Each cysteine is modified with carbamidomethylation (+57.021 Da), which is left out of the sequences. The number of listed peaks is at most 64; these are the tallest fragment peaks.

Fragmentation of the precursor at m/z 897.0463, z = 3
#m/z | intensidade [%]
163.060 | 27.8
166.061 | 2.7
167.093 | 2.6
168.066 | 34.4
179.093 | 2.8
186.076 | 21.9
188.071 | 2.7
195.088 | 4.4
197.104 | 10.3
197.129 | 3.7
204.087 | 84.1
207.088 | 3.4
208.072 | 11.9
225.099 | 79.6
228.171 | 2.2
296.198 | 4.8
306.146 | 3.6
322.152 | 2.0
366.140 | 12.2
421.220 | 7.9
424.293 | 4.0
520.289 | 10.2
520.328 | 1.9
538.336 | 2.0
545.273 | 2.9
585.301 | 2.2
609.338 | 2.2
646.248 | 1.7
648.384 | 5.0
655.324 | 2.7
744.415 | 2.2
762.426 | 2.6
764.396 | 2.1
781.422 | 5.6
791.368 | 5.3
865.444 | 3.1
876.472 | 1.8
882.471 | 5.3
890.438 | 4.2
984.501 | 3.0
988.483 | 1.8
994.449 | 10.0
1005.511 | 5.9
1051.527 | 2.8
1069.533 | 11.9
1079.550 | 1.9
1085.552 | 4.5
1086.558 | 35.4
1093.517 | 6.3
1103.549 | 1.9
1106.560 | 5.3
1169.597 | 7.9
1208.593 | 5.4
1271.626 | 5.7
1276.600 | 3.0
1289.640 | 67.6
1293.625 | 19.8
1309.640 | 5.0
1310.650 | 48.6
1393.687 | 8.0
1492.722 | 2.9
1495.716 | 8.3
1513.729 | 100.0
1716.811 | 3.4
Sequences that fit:
  SHPVVKNN(HexNAc2Hex6)ETW [90%]
Modifications: an N-glycan of composition HexNAc2Hex6 on N8
Theoretical neutral mass: 2688.1172 Da
Mass error: -0.0 ppm
Intensity explained: 68%
Bonds covered: 9 of 10
Fragment assignments: 306.146 y2, 791.368 y6, 890.438 y7, 1086.558 y9, 225.099 b2, 322.152 b3, 421.220 b4, 520.289 b5, 648.384 b6, 762.426 b7, 876.472 b8, 1005.511 b9, 1106.560 b10, 646.248 y5-NH3, 1069.533 y9-NH3, 207.088 b2-H2O, 744.415 b7-H2O, 988.483 b9-NH3, 545.273 b10-NH3^2, 197.104 a2, 168.066 HexNAc-2H2O oxonium, 186.076 HexNAc-H2O oxonium, 204.087 HexNAc oxonium, 366.140 HexHexNAc oxonium, 1310.650 Y0, 1513.729 Y1, 1716.811 Y2, 197.129 internal PV, 228.171 internal VK, 296.198 internal PVV, 424.293 internal PVVK, 538.336 internal PVVKN

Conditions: Species: Caenorhabditis elegans. The sample: strain: syp-4::ha(ie29); gfp::cosa-1(meIs8); genotype: HA-tagged SYP-4, GFP-tagged COSA-1; material: meiotic nuclei from germline; time: young adult (48 hours after L1); medium: peptone-enriched nematode growth medium with E. coli OP50; treatment: bait: anti-HA antibody (SYP-4::HA); extract: anti-HA immunoprecipitation, in-gel digestion. Proteins were proteolysed with chymotrypsin.